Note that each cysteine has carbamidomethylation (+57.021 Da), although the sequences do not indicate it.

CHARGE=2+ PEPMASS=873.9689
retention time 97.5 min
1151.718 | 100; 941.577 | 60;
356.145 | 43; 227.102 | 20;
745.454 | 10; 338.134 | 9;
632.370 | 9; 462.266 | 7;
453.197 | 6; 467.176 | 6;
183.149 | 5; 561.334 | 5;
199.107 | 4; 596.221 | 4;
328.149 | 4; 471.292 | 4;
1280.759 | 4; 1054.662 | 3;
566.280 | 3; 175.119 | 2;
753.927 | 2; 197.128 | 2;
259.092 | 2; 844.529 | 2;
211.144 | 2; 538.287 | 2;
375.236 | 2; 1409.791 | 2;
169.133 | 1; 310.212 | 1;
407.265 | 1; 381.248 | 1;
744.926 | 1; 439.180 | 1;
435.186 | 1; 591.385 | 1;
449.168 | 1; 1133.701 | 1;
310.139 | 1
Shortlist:
1. (pyro)-QEPEEPLPVLAVSSIR: 99%
PTMs: cyclisation to pyroglutamate on the N-terminus
Formula: C78H127N19O26
Precursor mass error: +1.9 ppm
Intensity explained: 98%
Backbone bonds with an ion: 13 of 15
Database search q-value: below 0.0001
Protein: PH domain-containing protein (SMACR_05397, A0A8S8ZP47)
Species: Sordaria macrospora
Order not shown by the fragments: Q1-E2, S14-I15
Fragment ions: 169.133 internal-PV-28, 175.119 y1, 183.149 internal-PL-28, 197.128 internal-PV, 199.107 internal-EP-28, 211.144 internal-PL, 227.102 internal-EP, 259.092 internal-EE, 310.139 a3, 310.212 internal-LPV, 338.134 b3, 356.145 internal-EPE, 375.236 y3, 381.248 internal-PVLA, 407.265 internal-PLPV, 439.180 a4, 449.168 b4-18, 453.197 internal-PEEP, 462.266 y4, 467.176 b4, 471.292 y9^2, 561.334 y5, 566.280 internal-PEEPL, 591.385 internal-PLPVLA, 596.221 b5, 632.370 y6, 744.926 y14-18^2, 745.454 y7, 753.927 y14^2, 844.529 y8, 941.577 y9, 1054.662 y10, 1133.701 y11-18, 1151.718 y11, 1280.759 y12, 1409.791 y13

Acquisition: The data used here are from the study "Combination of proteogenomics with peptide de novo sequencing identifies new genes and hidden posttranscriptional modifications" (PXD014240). Biological source: Sordaria macrospora. Experimental condition: strain: R19027 (wild type); genotype: wild type; genome: PRJNA391581; material: mycelium; time: 7 days; medium: BMM liquid medium; method: trypsin digestion, pH 8. Protein cleavage by trypsin.